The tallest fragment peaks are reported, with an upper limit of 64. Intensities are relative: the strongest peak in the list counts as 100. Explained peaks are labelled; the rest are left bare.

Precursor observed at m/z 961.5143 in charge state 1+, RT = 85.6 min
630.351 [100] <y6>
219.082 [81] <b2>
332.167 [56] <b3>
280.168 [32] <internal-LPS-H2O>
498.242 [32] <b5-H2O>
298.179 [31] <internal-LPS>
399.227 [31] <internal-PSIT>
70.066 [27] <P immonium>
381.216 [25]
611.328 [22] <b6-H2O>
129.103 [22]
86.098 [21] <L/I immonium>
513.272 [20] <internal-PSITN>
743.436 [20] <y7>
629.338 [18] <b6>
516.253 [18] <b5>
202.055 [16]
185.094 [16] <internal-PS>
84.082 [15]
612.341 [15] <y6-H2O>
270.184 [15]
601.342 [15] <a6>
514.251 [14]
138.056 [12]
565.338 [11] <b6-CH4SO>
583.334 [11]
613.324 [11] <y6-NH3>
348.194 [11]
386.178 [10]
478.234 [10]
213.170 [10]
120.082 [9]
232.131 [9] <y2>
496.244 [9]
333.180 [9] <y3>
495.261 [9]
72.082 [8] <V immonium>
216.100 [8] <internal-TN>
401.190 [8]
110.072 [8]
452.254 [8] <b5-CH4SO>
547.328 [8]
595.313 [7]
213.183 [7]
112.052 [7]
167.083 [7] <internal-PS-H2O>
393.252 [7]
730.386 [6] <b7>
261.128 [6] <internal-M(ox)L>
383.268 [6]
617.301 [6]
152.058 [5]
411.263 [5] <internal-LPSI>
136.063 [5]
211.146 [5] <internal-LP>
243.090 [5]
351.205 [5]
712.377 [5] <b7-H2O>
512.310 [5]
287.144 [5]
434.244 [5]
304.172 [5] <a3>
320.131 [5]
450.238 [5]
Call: AM(ox)LPSITNV
Reliability: 0.99
Chemical formula: C41H72N10O14S; Monoisotopic mass: 960.4950 Da; Precursor error: +12.5 ppm; From protein: Transformation/transcription domain-associated protein (TRRAP, Q9Y4A5); Location: 2516-2524; Protein's organism: Homo sapiens; Observed mass: 960.507 Da

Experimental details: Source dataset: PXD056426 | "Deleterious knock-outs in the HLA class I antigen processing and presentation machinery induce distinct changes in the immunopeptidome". The sample derives from Homo sapiens. Recorded for this sample: strain: HAP1; material: cultured cells; extract: HLA class I immunopeptides (W6/32 immunoprecipitation). The peptides went into the measurement without being digested by a protease. Tandem mass spectra were obtained on Q Exactive HF by means of HCD fragmentation.